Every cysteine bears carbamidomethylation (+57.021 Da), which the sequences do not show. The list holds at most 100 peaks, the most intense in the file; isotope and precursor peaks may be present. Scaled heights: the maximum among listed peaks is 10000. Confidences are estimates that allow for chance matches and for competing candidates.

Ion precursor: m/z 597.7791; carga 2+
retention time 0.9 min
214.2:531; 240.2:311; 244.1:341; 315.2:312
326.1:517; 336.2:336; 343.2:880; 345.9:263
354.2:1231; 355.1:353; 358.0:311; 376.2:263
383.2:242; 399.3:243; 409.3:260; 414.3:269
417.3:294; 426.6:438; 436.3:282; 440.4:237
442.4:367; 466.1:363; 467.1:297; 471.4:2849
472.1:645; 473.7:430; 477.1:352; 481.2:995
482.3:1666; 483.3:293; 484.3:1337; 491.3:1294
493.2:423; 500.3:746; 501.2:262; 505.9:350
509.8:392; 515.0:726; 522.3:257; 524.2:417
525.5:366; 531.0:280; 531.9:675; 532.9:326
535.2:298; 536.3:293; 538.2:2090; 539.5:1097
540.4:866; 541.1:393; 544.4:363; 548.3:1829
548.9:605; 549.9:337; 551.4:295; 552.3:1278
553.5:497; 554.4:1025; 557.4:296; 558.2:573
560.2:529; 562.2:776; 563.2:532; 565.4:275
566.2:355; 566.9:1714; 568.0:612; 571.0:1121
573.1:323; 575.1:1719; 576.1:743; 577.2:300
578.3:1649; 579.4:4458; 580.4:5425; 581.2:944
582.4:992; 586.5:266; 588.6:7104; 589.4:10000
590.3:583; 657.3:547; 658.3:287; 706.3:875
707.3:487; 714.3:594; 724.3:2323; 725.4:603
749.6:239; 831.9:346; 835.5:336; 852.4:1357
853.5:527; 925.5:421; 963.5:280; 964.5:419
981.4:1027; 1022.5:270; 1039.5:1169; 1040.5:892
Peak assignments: 481.2 y4 | 538.2 y5 | 724.3 y7 | 852.4 y8 | 981.4 y9 | 491.3 y9++ | 548.3 y10++ | 214.2 b2 | 343.2 b3 | 471.4 b4 | 657.3 b6 | 714.3 b7 | 925.5 b9 | 1039.5 b10 | 578.3 y6-NH3 | 706.3 y7-H2O | 963.5 y9-H2O | 964.5 y9-NH3 | 482.3 y9-H2O++ | 326.1 b3-NH3 | 1022.5 b10-NH3 | 315.2 a3 | 588.6 parent-H2O++ | 658.3 b6 isotope | 725.4 y7 isotope | 853.5 y8 isotope | 1040.5 b10 isotope
Best hit: VNEKEGGPNNH - 0.99
Mods: none
Formula: C48H75N17O19
Precursor mass error: +0.9 ppm
Explained intensity: 37%
Bond coverage: 8 of 10
From protein: Carboxypeptidase E (CPE, P16870)
Residues: 200-210
Protein's organism: Homo sapiens
Precursor neutral mass: 1193.544 Da
Termini: one end was not made by the enzyme

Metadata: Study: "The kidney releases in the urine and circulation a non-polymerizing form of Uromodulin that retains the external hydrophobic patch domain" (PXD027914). In terms of species, the sample is from Homo sapiens. Experimental condition: method: Orbitrap Fusion Lumos, chymotrypsin digest, CID. The proteins underwent chymotrypsin digestion. The spectra were recorded with CID fragmentation. The fragment scans are low resolution (about ±0.5 m/z).